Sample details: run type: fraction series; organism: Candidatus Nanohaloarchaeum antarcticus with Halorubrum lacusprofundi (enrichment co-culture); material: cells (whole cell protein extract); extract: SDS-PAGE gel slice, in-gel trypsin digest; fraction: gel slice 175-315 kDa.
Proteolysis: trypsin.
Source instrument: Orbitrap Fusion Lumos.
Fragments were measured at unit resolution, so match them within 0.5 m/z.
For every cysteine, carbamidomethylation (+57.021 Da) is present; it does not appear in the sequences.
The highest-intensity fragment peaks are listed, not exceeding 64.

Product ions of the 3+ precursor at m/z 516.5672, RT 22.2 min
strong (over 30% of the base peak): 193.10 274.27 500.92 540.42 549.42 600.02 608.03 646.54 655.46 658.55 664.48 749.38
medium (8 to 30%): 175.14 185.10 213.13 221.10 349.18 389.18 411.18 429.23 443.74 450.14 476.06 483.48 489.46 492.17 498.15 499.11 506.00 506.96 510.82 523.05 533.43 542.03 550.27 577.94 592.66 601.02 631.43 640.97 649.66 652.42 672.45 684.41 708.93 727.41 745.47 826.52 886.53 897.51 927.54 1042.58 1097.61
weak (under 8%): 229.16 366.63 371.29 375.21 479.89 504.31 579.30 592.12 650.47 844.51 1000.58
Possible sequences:
1) GYETPNHPYQGER	99%
Chemical formula: C67H94N20O23; Calculated monoisotopic mass: 1546.6801 Da; Mass error: -0.2 ppm; Intensity explained: 41%; Backbone bonds with an ion: 9 of 12; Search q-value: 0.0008; Observed mass: 1546.680 Da
What each peak is: 175.14 is y1, 193.10 is a2, 221.10 is b2, 375.21 is y6++, 443.74 is y7++, 489.46 is y4, 500.92 is y8++, 510.82 is precursor-H2O+++, 549.42 is y9++, 600.02 is y10++, 652.42 is y5, 664.48 is y11++, 749.38 is y6, 886.53 is y7, 1000.58 is y8, 1097.61 is y9